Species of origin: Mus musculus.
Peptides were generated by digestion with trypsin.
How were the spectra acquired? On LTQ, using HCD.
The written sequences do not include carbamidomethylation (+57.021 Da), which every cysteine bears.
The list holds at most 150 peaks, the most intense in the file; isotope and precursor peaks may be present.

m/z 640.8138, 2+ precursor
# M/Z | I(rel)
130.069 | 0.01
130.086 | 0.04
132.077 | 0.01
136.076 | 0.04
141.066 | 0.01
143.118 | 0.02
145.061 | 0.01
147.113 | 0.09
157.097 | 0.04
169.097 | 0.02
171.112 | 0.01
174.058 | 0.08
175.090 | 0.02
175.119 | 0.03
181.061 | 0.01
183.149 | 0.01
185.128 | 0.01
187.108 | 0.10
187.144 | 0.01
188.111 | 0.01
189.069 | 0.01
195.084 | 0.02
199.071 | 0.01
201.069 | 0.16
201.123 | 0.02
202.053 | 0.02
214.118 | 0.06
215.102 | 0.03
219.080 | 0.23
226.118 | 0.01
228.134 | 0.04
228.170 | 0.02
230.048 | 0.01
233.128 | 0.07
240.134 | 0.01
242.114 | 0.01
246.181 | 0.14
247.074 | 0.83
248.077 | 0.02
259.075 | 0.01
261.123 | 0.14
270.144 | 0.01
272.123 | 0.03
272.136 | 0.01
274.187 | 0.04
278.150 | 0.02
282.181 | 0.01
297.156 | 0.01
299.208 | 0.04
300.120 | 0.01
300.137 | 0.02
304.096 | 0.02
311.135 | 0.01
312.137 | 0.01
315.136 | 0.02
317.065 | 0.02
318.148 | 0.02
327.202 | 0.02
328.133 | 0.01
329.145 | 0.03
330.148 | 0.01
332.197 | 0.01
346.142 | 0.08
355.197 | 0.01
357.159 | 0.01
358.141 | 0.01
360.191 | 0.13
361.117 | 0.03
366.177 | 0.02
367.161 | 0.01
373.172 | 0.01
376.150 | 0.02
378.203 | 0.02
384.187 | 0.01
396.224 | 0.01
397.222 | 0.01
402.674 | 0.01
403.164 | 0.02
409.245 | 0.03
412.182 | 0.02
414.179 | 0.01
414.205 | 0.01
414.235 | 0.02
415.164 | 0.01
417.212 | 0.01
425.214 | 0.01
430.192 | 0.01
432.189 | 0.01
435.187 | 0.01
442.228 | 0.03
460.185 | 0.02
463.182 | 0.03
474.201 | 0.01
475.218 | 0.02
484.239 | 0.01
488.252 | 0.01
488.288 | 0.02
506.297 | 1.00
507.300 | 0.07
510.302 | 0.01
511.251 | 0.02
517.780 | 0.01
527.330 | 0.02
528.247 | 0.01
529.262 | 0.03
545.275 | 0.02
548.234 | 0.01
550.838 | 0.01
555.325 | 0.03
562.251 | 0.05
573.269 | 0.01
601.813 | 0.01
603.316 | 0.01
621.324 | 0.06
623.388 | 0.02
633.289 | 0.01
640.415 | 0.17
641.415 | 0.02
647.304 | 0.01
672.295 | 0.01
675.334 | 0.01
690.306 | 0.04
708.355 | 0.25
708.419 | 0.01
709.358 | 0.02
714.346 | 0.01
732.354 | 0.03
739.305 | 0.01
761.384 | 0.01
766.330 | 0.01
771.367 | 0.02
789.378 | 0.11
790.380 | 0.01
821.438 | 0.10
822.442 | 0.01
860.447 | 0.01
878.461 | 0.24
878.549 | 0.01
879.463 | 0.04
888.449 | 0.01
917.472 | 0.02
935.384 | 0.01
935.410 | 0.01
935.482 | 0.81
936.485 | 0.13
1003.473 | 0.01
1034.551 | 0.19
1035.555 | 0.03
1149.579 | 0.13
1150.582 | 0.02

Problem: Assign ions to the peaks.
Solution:
130.086,y1-NH3
136.076,Y immonium
143.118,int GL-CO
147.113,y1
157.097,int VG
171.112,int GL
187.108,int DV-CO
188.111,int DV-CO 13C
201.123,int LS
214.118,int VGG
215.102,int DV
219.080,a2
228.134,int GGL
228.170,y2-H2O
233.128,int PY-CO
246.181,y2
247.074,b2
248.077,b2 13C
261.123,int PY
272.123,int DVG
300.120,int SDP
318.148,a3
327.202,int VGGL
328.133,b3-H2O
329.145,int DVGG
330.148,int DVGG 13C
346.142,b3
360.191,int PYV
373.172,int GLSD
376.150,int DPY
403.164,b4
409.245,y3
432.189,a5
460.185,b5
463.182,int SDPY
475.218,int DPYV
488.288,y4-H2O
506.297,y4
507.300,y4 13C
517.780,y10++
545.275,a6
573.269,b6
603.316,y5-H2O
621.324,y5
708.355,y6
709.358,y6 13C
821.438,y7
822.442,y7 13C
860.447,y8-H2O
878.461,y8
879.463,y8 13C
917.472,y9-H2O
935.482,y9
936.485,y9 13C
1034.551,y10
1035.555,y10 13C
1149.579,y11
1150.582,y11 13C

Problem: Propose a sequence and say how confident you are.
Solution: MDVGGLSDPYVK
Probability: 99%

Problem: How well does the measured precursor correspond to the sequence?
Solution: The error is +0.9 ppm, given a calculated m/z of 640.8132.